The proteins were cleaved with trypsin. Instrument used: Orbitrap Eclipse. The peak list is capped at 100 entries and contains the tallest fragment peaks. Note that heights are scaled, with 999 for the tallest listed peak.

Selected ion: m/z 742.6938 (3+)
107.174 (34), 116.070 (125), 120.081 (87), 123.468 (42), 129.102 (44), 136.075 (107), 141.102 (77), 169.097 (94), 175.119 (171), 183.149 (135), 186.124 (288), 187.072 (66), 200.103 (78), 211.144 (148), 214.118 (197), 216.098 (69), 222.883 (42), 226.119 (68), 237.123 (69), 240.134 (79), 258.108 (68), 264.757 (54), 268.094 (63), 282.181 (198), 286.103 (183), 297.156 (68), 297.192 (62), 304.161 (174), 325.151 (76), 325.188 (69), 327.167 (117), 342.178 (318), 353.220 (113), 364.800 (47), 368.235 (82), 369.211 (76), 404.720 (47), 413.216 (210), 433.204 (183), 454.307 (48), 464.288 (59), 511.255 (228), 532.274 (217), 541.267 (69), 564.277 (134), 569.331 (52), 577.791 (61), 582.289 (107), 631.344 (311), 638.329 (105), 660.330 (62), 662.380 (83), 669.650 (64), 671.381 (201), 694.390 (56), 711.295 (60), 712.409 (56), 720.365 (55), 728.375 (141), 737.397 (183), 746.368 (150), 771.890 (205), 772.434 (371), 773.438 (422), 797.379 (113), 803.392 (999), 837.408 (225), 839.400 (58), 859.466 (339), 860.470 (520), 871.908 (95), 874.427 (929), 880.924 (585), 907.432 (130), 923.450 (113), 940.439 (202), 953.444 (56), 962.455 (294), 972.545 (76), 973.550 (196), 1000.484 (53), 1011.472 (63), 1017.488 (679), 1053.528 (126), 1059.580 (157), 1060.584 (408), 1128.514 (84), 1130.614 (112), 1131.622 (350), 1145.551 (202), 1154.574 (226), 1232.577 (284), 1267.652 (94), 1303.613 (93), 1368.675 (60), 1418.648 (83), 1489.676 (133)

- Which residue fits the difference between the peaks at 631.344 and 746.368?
  The peaks are 115.024 apart, matching aspartate (D) with residue mass 115.027.

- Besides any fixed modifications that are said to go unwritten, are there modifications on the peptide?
  No, none.

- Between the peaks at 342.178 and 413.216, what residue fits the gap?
  The gap equals 71.038 and corresponds to alanine (A), which has a residue mass of 71.037.

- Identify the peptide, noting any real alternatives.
  - NVQAPAGLADASQEAGDVVEER: 99%

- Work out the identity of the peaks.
    175.119 y1
  186.124 a2
  214.118 b2
  226.119 internal PAG
  258.108 internal ADA
  297.156 internal QAP
  304.161 y2
  325.151 b3-NH3
  342.178 b3
  413.216 b4
  433.204 y3
  532.274 y4
  564.277 b6-NH3
  631.344 y5
  638.329 b7
  746.368 y6
  803.392 y7
  874.427 y8
  907.432 y18++
Another precursor seems to contribute: AAPLASLSPAASALSR, 2+, precursor 741.92. Ions: b3 240.134, b4 353.220, y8 772.434, y9 859.466, y10 972.545, y11 1059.580, y12 1130.614